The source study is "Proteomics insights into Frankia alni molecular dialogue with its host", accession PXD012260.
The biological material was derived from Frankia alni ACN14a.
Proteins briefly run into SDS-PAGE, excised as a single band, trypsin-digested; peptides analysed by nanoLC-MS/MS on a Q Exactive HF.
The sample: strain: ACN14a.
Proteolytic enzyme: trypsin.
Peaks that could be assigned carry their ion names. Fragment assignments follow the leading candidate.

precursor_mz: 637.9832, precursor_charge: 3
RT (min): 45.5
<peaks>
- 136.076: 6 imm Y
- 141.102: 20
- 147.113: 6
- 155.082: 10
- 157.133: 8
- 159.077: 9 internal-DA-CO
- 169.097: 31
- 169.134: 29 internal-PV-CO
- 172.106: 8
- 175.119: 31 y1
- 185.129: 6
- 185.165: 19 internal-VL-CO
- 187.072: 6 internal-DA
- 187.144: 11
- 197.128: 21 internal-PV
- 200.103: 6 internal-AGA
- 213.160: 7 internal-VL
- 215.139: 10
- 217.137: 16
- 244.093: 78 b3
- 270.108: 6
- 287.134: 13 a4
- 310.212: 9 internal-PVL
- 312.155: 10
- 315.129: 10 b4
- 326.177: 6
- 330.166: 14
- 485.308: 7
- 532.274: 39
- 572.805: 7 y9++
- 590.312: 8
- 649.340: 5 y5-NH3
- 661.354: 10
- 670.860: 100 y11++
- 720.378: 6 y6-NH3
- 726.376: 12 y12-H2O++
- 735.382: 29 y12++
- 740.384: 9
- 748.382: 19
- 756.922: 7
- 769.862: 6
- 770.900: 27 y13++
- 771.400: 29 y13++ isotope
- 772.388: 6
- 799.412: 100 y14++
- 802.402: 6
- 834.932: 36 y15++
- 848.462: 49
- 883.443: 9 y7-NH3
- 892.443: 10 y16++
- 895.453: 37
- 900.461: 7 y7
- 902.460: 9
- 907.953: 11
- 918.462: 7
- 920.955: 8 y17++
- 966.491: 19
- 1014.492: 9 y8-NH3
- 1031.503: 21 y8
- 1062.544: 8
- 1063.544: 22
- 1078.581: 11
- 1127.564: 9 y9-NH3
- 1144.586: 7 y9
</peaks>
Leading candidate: AGDAGAEPVLMYATAYRR - confident, 99%
PTMs: none; Elemental formula: C83H130N24O26S; Theoretical neutral mass: 1910.9309 Da; Error: -1.6 ppm; Share of listed intensity explained: 60%; Backbone bonds with an ion: 11 of 17; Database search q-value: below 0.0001; Precursor neutral mass: 1910.928 Da; Order not shown by the fragments: P8-V9, Y12-R17